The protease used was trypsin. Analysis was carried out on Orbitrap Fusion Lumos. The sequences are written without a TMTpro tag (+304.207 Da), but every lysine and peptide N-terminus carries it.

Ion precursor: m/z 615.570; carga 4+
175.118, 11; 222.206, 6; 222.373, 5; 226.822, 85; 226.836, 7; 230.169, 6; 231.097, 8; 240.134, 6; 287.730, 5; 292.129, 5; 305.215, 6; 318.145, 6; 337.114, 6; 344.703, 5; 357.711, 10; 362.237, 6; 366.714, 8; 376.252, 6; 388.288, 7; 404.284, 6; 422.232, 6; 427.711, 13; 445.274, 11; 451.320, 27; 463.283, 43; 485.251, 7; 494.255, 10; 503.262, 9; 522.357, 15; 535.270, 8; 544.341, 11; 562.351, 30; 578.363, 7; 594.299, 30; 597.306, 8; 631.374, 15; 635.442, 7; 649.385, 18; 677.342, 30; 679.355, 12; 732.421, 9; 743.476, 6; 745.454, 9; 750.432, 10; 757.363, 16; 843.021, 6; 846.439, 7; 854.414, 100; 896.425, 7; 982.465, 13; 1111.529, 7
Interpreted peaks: 175.118 y1+, 594.299 y5+, 757.363 y6+, 854.414 y7+, 427.711 y7++, 982.465 y8+, 362.237 b1+, 463.283 b2+, 562.351 b3+, 649.385 b4+, 750.432 b5+, 445.274 b2-H2O+, 544.341 b3-H2O+, 631.374 b4-H2O+, 732.421 b5-H2O+, 231.097 int(TE), 318.145 int(PYG), 305.215 whole tag
Suggested sequence: GTVSTESGVLNQQPYGFNTR
Match probability: 99%
Alternative assignments: -
Mods: only the fixed ones | Formula: C100[13C]7H168N28[15N]2O36 | Theoretical neutral mass: 2458.2413 Da | Explained intensity: 50% | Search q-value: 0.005 | Measured neutral mass: 2458.251 Da | Residues whose order the peaks leave open: E6-Q12, G16-T19